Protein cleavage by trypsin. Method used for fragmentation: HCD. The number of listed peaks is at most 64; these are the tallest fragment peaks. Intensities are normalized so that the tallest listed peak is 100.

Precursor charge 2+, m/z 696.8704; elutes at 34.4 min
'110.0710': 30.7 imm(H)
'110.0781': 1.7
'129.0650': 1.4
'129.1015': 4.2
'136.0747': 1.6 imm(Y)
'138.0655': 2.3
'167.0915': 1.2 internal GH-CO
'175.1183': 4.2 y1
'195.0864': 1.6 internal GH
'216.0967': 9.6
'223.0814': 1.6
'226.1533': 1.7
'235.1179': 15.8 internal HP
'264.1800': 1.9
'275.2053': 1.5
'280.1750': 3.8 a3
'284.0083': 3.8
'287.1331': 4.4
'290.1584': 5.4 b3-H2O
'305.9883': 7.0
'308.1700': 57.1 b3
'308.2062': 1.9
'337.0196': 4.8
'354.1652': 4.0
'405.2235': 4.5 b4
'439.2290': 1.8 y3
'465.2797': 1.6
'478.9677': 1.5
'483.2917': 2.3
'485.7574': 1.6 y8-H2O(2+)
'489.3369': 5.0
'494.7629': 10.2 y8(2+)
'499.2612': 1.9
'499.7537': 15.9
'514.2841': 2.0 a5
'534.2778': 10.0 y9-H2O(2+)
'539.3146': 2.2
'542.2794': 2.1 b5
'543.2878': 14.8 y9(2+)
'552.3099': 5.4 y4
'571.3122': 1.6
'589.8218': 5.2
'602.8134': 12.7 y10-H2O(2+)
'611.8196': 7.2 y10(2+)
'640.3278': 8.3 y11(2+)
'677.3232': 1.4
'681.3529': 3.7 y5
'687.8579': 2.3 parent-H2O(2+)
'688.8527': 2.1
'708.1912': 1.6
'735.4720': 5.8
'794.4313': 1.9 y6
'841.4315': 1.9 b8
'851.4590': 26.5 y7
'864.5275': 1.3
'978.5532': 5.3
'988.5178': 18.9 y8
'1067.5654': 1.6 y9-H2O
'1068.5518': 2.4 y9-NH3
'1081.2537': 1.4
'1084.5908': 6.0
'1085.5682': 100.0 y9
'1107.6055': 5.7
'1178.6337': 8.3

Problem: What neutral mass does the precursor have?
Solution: M = (m/z − 1.00728) × 2 = 1391.726 Da.

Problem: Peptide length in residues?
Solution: Length: 12 residues.

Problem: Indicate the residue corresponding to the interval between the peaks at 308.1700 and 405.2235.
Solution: Observed difference: 97.0535. Matching residue: proline (P). Residue mass: 97.0528.

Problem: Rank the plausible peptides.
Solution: IGHPHGLQ[Deamidated]ITYR
Probability: 0.99
Other contenders: none close

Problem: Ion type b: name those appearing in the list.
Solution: b3, b4, b5 and b8.

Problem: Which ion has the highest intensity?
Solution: Peak at m/z 1085.5682, assigned y9: the last 9 residues (PHGLQITYR), charge 1+.

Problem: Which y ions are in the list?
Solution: y1, y3, y4, y5, y6, y7, y8, y9, y10 and y11.

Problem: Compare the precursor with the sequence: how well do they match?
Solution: The theoretical m/z is 696.8728, which gives an error of -3.4 ppm.